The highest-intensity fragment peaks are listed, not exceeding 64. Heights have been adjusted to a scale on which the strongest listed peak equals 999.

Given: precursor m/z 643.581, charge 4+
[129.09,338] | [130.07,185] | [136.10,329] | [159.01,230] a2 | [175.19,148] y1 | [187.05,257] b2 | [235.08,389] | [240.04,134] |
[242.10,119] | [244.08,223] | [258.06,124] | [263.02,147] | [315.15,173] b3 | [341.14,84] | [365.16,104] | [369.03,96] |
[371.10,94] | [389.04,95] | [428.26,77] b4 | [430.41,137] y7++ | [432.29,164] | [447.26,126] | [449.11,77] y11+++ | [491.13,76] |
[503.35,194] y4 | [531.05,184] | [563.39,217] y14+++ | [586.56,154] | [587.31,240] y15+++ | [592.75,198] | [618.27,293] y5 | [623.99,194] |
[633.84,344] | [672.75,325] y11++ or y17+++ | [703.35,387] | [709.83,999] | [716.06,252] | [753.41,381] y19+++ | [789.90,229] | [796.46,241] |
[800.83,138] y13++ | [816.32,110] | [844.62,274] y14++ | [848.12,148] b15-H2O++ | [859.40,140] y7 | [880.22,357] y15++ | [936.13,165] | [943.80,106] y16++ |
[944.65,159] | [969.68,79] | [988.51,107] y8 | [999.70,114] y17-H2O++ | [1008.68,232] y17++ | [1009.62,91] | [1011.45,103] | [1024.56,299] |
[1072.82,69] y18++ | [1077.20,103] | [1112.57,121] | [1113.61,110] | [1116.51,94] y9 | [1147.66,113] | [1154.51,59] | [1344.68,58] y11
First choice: ADQLQEQASQKEVQELKDSLQR 99%
Molecular formula: C106H179N33O41
Monoisotopic mass: 2570.2936 Da
Explained intensity: 38%
Cleavages seen: 15 of 21
Observed mass: 2570.295 Da
Order not shown by the fragments: A1-D2, Q10-K11, E12-V13, L16-K17, S19-Q21

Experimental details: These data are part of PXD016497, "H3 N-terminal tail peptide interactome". Sample from Xenopus laevis. Experimental condition: material: egg extract; extract: biotinylated H3.3 N-terminal tail peptide pull-down, streptavidin beads. Digested with trypsin. The instrument was Orbitrap Fusion, and the fragmentation method was HCD. Low-resolution MS/MS; allow 0.5 m/z on fragment masses.